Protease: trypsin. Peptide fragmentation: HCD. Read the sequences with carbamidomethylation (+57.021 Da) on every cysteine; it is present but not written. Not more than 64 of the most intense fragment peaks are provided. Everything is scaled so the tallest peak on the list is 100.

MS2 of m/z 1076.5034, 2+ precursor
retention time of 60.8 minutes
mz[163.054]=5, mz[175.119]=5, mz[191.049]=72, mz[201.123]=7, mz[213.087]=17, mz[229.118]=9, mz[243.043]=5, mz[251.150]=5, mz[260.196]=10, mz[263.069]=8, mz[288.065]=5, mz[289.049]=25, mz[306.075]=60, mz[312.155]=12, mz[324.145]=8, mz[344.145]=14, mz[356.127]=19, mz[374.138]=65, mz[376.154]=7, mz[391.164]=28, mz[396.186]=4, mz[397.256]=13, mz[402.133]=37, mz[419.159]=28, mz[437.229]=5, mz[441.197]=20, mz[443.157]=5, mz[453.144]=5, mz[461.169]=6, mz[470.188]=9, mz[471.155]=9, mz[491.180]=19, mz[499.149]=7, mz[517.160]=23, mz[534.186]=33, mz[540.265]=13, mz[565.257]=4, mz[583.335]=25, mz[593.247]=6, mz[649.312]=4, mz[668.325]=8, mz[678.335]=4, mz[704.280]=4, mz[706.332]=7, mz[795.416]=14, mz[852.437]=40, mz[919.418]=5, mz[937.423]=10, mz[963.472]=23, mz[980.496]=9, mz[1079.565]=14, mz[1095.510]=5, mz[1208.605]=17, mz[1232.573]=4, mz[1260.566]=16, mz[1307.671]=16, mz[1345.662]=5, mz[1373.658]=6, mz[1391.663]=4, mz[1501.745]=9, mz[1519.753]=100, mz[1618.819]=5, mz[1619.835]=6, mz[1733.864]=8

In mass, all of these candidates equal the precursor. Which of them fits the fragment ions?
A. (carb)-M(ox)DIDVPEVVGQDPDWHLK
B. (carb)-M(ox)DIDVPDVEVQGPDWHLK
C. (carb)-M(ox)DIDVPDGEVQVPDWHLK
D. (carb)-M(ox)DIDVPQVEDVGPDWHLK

(B)

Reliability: high
Ion assignments: 260.196 y(2); 397.256 y(3); 583.335 y(4); 795.416 y(6); 852.437 y(7); 980.496 y(8); 1079.565 y(9); 1208.605 y(10); 1307.671 y(11); 1519.753 y(13); 1618.819 y(14); 1733.864 y(15); 191.049 b(1); 306.075 b(2); 419.159 b(3); 534.186 b(4); 963.472 y(8)-NH3; 1501.745 y(13)-H2O; 288.065 b(2)-H2O; 470.188 b(4)-CH4SO; 163.054 a(1); 391.164 a(3); 201.123 int(DI-CO); 213.087 int(PD); 229.118 int(DI); 251.150 int(HL); 312.155 int(DVP); 324.145 int(WH); 344.145 int(DID); 437.229 int(WHL); 441.197 int(PDVE); 540.265 int(PDVEV); 649.312 int(PDWHL); 668.325 int(PDVEVQ); 1619.835 y(14)+i